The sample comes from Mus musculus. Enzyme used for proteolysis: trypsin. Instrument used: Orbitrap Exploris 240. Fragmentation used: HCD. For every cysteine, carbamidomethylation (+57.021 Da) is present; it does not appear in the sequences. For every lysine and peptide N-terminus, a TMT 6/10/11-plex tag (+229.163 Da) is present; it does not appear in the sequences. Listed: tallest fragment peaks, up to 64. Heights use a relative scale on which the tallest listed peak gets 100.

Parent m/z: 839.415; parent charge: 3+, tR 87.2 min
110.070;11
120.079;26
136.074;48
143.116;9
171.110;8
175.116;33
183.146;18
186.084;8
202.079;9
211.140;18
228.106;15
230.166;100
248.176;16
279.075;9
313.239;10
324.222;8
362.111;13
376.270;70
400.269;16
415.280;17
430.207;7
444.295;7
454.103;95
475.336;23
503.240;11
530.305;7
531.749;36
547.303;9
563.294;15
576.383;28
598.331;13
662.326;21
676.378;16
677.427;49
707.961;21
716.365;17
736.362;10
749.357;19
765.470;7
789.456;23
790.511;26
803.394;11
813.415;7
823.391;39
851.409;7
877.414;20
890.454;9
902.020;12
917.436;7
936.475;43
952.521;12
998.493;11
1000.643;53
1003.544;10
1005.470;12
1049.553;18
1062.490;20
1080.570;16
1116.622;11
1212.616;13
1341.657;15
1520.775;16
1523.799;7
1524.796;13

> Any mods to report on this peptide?
Yes, the peptide is modified: oxidation on M3 and deamidation on N4.

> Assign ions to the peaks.
imm(Y) 136.074
y(1) 175.116
whole tag 230.166
b(2) 400.269
b(3) 547.303
b(4)-CH4SO 598.331
b(4) 662.326
y(6) 736.362
b(5) 749.357
b(6)-CH4SO 813.415
y(7) 823.391
b(6) 877.414
y(8) 936.475
b(8)-CH4SO 998.493
b(7) 1005.470
y(9) 1049.553
b(8) 1062.490
y(10) 1212.616
y(11) 1341.657

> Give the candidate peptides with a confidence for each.
* AVM[+15.9949]N[+0.9840]SQQGIEYILSNQGYVR, 0.99

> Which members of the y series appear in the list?
y1, y6, y7, y8, y9, y10 and y11.

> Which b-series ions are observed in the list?
b2, b3, b4, b5, b6, b7 and b8.

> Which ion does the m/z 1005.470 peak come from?
Ion b(7) is the peak at m/z 1005.470: the first 7 residues (AVMNSQQ), charge 1+.